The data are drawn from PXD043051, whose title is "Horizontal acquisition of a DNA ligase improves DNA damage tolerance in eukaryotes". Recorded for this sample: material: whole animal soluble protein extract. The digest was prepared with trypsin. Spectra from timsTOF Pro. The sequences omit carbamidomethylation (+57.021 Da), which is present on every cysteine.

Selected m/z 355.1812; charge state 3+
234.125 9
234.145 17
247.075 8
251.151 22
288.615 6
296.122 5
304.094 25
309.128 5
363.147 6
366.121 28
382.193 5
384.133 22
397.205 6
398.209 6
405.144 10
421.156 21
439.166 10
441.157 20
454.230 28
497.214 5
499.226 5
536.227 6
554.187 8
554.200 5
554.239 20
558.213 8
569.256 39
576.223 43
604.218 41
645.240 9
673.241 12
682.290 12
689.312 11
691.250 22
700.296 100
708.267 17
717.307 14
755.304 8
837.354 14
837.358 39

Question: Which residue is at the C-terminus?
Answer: Lysine, written K.

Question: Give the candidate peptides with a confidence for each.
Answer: {"IIHMDGYSK": 0.99}

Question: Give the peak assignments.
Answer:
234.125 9 ?
234.145 17 y2
247.075 8 ?
251.151 22 ?
288.615 6 ?
296.122 5 ?
304.094 25 internal MDG
309.128 5 ?
363.147 6 ?
366.121 28 ?
382.193 5 internal IHM
384.133 22 internal HMD
397.205 6 y3
398.209 6 ?
405.144 10 ?
421.156 21 ?
439.166 10 ?
441.157 20 internal HMDG
454.230 28 y4
497.214 5 internal IHMD
499.226 5 ?
536.227 6 ?
554.187 8 ?
554.200 5 ?
554.239 20 ?
558.213 8 ?
569.256 39 y5
576.223 43 ?
604.218 41 ?
645.240 9 ?
673.241 12 ?
682.290 12 y6-18
689.312 11 ?
691.250 22 ?
700.296 100 y6
708.267 17 ?
717.307 14 ?
755.304 8 ?
837.354 14 y7
837.358 39 ?

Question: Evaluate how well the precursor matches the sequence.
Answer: The deviation from the calculated m/z of 355.1795 is +4.6 ppm.

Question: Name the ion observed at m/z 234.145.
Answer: Identity of m/z 234.145: y2 - the last 2 residues (SK), charge 1+.